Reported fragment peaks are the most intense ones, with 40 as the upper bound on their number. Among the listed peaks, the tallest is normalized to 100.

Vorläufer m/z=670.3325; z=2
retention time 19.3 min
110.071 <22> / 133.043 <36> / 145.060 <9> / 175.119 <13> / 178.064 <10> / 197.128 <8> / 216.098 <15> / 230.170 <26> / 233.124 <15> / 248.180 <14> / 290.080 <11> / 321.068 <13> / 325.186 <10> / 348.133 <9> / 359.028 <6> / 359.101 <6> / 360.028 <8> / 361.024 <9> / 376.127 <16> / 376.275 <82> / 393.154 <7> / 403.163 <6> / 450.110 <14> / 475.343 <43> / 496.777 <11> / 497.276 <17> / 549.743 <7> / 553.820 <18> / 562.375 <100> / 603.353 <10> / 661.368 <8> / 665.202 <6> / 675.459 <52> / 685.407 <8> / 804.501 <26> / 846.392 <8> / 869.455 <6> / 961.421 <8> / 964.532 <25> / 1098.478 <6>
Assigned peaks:
376.275: y1 +K(+229.16)
475.343: y2 +V
562.375: y3 +S
675.459: y4 +L
804.501: y5 +E
964.532: y6 +C(+57.02)
145.060: b2 +SG
216.098: b3 +A
376.127: b4 +C(+57.02)
665.202: b6 +C(+57.02)E
348.133: a4
290.080: C(+57.02)E internal
321.068: C(+57.02)C(+57.02) internal
403.163: C(+57.02)EL internal
450.110: C(+57.02)C(+57.02)E internal
133.043: immonium C(cam)
230.170: tag ion
Potential peptides:
1) SGAC(+57.02)C(+57.02)ELSVK(+229.16) (almost certain)
Modifications: carbamidomethylation on C4, carbamidomethylation on C5 and a TMT 6/10/11-plex tag on K10
Formula: C51[13C]4H95N14[15N]O19S2
Calculated monoisotopic mass: 1338.6475 Da
Explained intensity: 67%
Neutral mass: 1338.650 Da
Order not shown by the fragments: S1-G2

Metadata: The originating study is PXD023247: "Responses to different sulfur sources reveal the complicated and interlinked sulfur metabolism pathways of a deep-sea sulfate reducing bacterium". The origin of the sample is Oceanidesulfovibrio marinus. The proteins had been digested by trypsin. Acquisition details: instrument Q Exactive Plus, fragmentation HCD.